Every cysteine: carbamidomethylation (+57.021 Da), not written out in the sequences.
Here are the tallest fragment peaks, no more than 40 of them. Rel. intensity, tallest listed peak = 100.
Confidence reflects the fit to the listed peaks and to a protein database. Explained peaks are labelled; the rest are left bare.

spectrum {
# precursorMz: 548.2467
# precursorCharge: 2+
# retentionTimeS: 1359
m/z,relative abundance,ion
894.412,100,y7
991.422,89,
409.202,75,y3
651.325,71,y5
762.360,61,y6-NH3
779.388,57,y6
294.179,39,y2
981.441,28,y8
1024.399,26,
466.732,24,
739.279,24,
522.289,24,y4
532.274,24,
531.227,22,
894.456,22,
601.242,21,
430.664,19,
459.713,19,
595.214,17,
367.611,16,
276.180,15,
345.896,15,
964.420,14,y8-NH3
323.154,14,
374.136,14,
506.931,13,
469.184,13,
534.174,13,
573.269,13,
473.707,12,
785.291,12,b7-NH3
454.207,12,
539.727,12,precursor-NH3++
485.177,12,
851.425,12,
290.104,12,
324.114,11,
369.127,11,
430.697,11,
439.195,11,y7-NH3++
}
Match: NSDQEIDFK
Estimated confidence: 0.99
Chemical formula: C46H70N12O19
Monoisotopic mass: 1094.4880 Da
Error: -8.4 ppm
Bond coverage: 7 of 8
Organism: Bos taurus
Observed mass: 1094.479 Da

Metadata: Taxon: Bos taurus. Experimental condition: strain: Holstein (donor dams); material: pooled embryos; setting: developed in vivo; time: blastocyst. Digestion protease: trypsin. Analysis was carried out on timsTOF Pro.